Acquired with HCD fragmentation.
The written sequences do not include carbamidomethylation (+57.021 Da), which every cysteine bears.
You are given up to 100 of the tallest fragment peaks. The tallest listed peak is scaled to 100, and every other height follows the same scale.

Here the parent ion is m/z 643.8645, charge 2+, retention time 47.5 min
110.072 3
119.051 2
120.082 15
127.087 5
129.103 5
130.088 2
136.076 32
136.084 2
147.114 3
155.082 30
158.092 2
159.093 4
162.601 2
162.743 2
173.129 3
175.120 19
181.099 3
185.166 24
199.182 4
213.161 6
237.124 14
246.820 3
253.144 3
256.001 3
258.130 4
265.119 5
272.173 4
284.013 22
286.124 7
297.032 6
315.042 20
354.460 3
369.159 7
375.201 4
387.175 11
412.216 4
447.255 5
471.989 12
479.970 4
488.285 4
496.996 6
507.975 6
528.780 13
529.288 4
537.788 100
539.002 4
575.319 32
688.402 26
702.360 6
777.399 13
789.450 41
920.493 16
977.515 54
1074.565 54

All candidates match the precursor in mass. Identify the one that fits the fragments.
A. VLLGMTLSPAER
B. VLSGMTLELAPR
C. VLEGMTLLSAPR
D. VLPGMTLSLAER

It's D: VLPGMTLSLAER. Match counts for b and y ions: 5 for A, 5 for B, 5 for C and 11 for D.

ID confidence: firm, 99%
What each peak is:
127.09 → int. PG-CO
155.08 → int. PG
158.09 → y(1)-NH3
175.12 → y(1)
185.17 → a(2)
213.16 → b(2)
286.12 → int. PGM
375.20 → y(3)
387.18 → int. PGMT
488.29 → y(4)
528.78 → y(10)-H2O++
537.79 → y(10)++
575.32 → y(5)
688.40 → y(6)
789.45 → y(7)
920.49 → y(8)
977.52 → y(9)
1074.57 → y(10)